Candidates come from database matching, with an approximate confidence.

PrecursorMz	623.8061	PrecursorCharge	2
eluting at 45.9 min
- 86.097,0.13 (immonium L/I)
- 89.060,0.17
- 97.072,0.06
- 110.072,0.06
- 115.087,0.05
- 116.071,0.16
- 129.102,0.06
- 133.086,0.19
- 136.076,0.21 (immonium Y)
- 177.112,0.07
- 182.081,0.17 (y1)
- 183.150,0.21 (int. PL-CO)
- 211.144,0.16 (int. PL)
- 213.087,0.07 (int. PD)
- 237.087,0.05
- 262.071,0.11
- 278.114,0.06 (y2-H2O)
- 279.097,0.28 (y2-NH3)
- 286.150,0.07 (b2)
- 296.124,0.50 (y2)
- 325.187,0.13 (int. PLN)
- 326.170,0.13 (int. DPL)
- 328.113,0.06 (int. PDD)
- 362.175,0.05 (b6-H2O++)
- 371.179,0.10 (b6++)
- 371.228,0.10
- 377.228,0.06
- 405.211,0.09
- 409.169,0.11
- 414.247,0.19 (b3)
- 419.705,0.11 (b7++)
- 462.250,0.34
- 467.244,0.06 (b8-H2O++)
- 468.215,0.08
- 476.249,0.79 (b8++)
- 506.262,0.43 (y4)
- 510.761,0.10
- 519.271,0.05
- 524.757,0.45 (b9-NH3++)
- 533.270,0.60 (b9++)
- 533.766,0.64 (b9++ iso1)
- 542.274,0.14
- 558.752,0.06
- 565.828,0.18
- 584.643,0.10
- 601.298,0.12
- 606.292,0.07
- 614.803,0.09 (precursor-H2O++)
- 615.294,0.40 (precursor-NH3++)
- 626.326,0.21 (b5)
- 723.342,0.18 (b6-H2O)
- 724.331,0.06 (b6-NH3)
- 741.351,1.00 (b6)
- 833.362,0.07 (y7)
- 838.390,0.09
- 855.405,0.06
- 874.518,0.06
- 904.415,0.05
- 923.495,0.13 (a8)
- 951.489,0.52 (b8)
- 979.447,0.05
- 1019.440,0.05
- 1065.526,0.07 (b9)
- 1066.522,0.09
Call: REKPDDPLNY [firm, 99%]
Formula: C54H83N15O19 | Precursor error: -1.1 ppm | Matched intensity: 73% | Bonds covered: 7 of 9 | From protein: NADH dehydrogenase [ubiquinone] 1 alpha subcomplex subunit 11 (NDUFA11, Q86Y39) | Protein's organism: Homo sapiens | Order taken from the database: R1-E2, P4-D5

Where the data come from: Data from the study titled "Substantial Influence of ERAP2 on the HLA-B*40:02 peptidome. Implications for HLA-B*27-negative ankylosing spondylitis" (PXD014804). The sample derives from Homo sapiens. Conditions of this sample: strain: HMy2.C1R transfected with HLA-B*40:02; material: B lymphoblastoid cells; extract: HLA class I-bound peptides (W6/32 immunoaffinity, acid elution). No digest: the peptides were measured without adding a protease. The measurements used Q Exactive as the mass spectrometer and HCD for fragmentation.